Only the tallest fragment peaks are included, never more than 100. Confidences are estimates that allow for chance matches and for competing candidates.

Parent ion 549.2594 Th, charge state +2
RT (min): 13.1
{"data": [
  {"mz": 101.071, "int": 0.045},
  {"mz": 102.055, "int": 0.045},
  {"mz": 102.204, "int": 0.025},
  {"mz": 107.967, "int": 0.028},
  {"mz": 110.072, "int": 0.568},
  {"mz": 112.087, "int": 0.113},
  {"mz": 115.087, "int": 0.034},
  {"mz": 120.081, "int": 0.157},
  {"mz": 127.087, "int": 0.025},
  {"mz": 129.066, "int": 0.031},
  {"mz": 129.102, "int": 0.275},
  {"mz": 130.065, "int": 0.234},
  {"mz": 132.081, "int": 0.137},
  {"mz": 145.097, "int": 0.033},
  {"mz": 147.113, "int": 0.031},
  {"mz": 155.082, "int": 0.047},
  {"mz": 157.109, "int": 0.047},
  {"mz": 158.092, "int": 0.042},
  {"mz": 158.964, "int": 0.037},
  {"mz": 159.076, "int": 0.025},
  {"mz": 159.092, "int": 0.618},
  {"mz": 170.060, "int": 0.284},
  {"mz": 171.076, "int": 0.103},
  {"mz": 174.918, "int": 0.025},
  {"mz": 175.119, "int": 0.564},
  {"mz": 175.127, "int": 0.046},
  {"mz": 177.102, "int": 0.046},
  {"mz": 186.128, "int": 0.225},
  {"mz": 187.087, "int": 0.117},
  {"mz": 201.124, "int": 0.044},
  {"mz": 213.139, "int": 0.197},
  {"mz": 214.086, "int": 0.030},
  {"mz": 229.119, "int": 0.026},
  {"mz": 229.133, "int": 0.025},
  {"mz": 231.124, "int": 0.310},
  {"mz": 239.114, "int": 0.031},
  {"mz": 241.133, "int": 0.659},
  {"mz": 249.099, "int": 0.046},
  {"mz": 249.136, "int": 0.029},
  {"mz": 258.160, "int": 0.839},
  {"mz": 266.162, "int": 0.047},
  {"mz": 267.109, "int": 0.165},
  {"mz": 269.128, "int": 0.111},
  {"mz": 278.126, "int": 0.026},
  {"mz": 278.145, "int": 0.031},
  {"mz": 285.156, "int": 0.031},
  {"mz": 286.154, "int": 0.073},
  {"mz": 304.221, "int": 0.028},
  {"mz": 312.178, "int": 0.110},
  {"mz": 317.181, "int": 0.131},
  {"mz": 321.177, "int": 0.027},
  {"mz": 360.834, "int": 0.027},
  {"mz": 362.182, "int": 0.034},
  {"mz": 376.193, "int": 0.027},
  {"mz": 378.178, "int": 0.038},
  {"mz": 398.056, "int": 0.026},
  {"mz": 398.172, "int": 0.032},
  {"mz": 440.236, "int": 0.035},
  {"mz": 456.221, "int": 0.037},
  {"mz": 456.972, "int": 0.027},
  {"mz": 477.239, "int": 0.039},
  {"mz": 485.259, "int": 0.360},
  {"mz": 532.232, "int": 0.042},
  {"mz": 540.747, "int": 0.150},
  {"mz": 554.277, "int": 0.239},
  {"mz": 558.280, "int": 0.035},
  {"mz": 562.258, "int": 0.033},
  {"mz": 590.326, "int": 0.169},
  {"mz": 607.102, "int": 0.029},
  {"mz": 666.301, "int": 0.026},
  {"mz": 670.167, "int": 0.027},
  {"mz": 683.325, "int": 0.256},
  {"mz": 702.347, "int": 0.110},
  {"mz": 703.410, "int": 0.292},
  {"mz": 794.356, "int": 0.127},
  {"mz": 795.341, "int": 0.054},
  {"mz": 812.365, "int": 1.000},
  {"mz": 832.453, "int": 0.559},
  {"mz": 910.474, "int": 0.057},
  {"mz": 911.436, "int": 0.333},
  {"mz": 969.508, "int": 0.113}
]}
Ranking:
1. WVEENQHR (prob. 0.99)
Elemental formula: C47H68N16O15
Calculated mass: 1096.5050 Da
Matched intensity: 49%
Bonds covered: 7 of 7
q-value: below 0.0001
Source protein: Plectin (PLEC, Q15149)
Species: Homo sapiens
Residues whose order the peaks leave open: none
Fragment matches: 101.071 is immonium Q, 102.055 is immonium E, 110.072 is immonium H, 112.087 is immonium R-NH3, 157.109 is y1-H2O, 158.092 is y1-NH3, 159.092 is immonium W, 175.119 is y1, 201.124 is int. VE-CO, 229.119 is int. VE, 258.160 is a2, 269.128 is y4-NH3++, 286.154 is b2, 312.178 is y2, 398.172 is y6-NH3++, 440.236 is y3, 456.221 is y7++, 540.747 is precursor-NH3++, 554.277 is y4, 666.301 is y5-NH3, 683.325 is y5, 794.356 is y6-H2O, 795.341 is y6-NH3, 812.365 is y6, 911.436 is y7

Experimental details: Origin (species): Homo sapiens. Experimental condition: material: brain microvessels; extract: tryptic peptides (FASP). The sample was digested using trypsin. MS/MS on Q Exactive HF, fragmentation by HCD.